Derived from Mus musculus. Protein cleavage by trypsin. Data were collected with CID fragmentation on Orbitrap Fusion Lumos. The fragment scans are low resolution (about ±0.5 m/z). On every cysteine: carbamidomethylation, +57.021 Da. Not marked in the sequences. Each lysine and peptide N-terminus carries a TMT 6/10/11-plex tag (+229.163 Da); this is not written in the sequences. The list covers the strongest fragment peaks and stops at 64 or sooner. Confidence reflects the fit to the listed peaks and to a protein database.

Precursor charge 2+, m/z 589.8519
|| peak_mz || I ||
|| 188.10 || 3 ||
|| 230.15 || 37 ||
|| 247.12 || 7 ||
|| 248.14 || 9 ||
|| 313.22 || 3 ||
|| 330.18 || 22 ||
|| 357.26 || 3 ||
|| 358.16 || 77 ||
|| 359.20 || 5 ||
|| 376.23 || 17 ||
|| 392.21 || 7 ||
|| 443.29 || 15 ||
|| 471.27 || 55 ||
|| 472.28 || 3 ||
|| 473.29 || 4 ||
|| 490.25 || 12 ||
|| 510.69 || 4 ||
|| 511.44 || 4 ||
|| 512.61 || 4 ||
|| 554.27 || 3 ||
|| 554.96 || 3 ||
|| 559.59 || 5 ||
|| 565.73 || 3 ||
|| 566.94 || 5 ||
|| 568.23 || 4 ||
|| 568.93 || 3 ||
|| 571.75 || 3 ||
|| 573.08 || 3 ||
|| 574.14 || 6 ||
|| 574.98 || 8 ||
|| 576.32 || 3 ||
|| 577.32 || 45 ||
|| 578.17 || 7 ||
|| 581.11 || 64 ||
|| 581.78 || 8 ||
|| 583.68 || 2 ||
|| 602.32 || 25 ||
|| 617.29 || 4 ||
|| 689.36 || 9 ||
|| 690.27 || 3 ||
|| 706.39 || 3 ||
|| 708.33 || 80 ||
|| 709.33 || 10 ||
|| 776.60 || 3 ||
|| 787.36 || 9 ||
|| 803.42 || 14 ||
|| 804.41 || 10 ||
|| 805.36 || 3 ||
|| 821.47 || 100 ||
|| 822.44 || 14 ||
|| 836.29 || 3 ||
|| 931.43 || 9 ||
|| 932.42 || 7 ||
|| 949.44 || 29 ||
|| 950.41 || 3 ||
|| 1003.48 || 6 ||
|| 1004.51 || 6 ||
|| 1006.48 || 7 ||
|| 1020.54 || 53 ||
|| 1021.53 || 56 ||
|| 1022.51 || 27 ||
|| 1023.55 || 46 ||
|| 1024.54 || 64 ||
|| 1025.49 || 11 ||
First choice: GALMSNK (low, 50%); GAMLSNK (very low, 25%)
Neutral mass: 1177.689 Da
Matched peaks, assuming the first:
a2 330.18
b2 358.16
y1 376.23
a3 443.29
b3 471.27
y2-NH3 473.29
y2 490.25
y3 577.32
y3 iso1 578.17
prec-H2O²⁺ 581.11
prec-NH3²⁺ 581.78
b4 602.32
b5 689.36
y4 708.33
y4 iso1 709.33
b6 803.42
y5 821.47
y5 iso1 822.44